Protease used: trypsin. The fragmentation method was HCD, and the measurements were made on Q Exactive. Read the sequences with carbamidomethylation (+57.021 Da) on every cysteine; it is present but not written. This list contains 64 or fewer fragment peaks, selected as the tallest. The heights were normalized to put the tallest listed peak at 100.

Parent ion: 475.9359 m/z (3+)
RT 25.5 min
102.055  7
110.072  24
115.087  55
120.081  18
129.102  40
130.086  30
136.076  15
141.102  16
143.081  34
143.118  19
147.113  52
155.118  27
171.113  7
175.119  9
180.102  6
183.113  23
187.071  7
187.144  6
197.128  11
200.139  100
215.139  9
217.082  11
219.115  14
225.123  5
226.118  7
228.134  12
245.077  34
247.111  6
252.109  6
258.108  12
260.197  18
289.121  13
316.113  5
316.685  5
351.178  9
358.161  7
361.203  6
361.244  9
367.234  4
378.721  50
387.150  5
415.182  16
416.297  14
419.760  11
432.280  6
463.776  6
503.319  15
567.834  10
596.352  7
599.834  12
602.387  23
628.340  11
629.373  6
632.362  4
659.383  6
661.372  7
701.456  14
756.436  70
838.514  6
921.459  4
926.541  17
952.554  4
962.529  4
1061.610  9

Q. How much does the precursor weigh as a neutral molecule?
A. 1424.786 Da, calculated as (m/z − 1.00728) × 3.

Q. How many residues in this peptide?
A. Residue count: 13.

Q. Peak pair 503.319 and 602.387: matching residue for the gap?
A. The observed gap, 99.068, agrees with the residue mass of valine (V), 99.068.

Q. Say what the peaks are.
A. 147.113: y1+, 260.197: y2+, 361.244: y3+, 432.280: y4+, 503.319: y5+, 602.387: y6+, 701.456: y7+, 838.514: y8+, 419.760: y8++, 952.554: y9+, 599.834: y11++, 228.134: b2+, 129.102: y1-H2O+, 130.086: y1-NH3+, 567.834: y11-CH4SO++, 200.139: a2+, 351.178: internal VNH, 110.072: imm(H)

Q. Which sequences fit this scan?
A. NIM[Oxidation]VNHVVAATLK
Confidence in the match: 99%

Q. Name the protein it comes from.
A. Methyl-coenzyme M reductase I subunit beta (mcrB, O27236, Methanothermobacter thermautotrophicus), residues 194 to 206.